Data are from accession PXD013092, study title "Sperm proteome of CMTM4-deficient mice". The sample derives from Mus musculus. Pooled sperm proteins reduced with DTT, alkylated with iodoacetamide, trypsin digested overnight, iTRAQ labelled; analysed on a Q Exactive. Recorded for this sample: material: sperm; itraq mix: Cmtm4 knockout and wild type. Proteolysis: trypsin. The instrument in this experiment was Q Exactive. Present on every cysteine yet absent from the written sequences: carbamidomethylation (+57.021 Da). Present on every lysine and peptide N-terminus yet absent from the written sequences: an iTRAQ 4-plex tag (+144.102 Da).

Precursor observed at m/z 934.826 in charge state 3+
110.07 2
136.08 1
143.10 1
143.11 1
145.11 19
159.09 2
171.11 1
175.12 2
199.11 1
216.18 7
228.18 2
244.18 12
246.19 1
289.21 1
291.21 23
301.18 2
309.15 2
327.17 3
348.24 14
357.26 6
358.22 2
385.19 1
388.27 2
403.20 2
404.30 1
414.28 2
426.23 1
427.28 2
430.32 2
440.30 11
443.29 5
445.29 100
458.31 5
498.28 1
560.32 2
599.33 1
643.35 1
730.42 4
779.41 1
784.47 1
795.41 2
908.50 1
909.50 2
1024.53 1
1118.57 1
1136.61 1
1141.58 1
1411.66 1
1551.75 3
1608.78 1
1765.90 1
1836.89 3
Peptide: VLTPTQVM(ox)NRPSSISWDGLDPGK
Estimated probability: 90%
Mods: oxidation on M8 | Formula: C117[13C]6H200N32[15N]2O38S | Theoretical neutral mass: 2801.4625 Da | Share of listed intensity explained: 81% | Bond coverage: 10 of 22 | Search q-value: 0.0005 | Neutral mass: 2801.456 Da | Residues the ladder does not order: P4-Q6, V7-I14, S15-D17, G18-L19
Fragment matches: 145.11 -> cleaved tag, 159.09 -> Imm-W, 171.11 -> int. GL, 199.11 -> int. TP, 216.18 -> a1, 244.18 -> b1, 291.21 -> y1, 309.15 -> int. PTQ-18, 327.17 -> int. PTQ, 348.24 -> y2, 357.26 -> b2, 426.23 -> int. PTQV, 427.28 -> y3-18, 430.32 -> a3, 440.30 -> b3-18, 445.29 -> y3, 458.31 -> b3, 560.32 -> y4, 730.42 -> y6, 784.47 -> b6, 1118.57 -> y9